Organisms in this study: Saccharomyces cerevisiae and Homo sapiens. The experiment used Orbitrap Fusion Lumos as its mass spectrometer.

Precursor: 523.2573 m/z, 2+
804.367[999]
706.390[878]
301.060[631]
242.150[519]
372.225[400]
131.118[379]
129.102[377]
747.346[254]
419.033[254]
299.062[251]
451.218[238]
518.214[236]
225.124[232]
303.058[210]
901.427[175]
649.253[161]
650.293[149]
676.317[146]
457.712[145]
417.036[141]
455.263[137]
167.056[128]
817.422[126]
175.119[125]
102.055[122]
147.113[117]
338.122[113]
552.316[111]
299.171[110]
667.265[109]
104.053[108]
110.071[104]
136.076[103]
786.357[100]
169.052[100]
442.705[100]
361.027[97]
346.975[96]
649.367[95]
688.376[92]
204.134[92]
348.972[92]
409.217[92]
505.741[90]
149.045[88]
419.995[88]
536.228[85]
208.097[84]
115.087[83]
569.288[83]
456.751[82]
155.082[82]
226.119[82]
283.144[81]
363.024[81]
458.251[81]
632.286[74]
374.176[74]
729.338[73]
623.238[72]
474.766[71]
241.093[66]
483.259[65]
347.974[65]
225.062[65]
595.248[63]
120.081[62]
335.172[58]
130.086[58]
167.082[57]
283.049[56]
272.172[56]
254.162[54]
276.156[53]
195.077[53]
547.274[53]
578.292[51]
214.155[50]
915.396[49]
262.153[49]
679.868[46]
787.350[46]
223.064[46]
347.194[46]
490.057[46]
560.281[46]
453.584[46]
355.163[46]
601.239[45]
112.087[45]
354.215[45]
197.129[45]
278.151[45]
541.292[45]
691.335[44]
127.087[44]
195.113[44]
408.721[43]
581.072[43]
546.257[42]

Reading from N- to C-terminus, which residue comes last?
Lysine (K)

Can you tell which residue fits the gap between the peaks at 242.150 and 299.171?
The spacing comes out at 57.021. That corresponds to glycine (G), residue mass 57.021.

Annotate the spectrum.
147.113 y1 | 204.134 y2 | 372.225 y4 | 650.293 y6 | 747.346 y7 | 374.176 y7²⁺ | 804.367 y8 | 242.150 b2 | 299.171 b3 | 129.102 y1-H2O | 130.086 y1-NH3 | 354.215 y4-H2O | 455.263 y5-H3PO4 | 552.316 y6-H3PO4 | 632.286 y6-H2O | 649.367 y7-H3PO4 | 729.338 y7-H2O | 706.390 y8-H3PO4 | 786.357 y8-H2O | 915.396 y9-NH3 | 457.712 y9-H2O²⁺ | 225.124 b2-NH3 | 214.155 a2 | 226.119 internal PAG | 283.144 internal QGP | 601.239 internal PPT(+79.97)PAG | 787.350 y8-H2O 13C

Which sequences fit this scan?
LQGPPT(+79.97)PAGK
Posterior probability: 99%

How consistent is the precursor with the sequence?
Against the calculated m/z of 523.2575, the error is -0.4 ppm.

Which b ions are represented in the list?
b2 and b3.

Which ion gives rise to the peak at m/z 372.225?
The identity of the m/z 372.225 peak is y4: the last 4 residues (PAGK), charge 1+.

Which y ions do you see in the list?
y1, y2, y4, y6, y7 and y8.